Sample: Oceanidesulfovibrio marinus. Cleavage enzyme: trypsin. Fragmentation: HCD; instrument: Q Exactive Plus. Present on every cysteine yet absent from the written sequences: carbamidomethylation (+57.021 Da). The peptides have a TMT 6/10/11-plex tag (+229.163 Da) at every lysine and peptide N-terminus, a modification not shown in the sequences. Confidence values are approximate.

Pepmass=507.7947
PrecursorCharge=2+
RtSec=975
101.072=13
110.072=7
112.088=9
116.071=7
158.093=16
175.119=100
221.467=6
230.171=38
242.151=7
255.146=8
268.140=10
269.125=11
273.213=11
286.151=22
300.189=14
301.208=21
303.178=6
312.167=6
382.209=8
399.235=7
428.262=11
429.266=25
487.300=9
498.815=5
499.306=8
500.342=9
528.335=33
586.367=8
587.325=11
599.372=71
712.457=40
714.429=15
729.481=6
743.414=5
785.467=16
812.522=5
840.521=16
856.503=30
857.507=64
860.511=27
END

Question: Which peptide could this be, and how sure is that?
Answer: EVEVGPR (high, 95%)

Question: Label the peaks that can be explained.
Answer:
112.088,immonium R-NH3
158.093,y1-NH3
175.119,y1
230.171,whole tag
255.146,y2-NH3
312.167,y3-NH3
428.262,y4
587.325,b3
743.414,b5
Another precursor seems to contribute: AQVALQR, charge 2, m/z 507.82; its peaks: y2 303.178, b2 429.266, y4 487.300, b3 528.335, y5 586.367, b4 599.372, b5 712.457, y6 714.429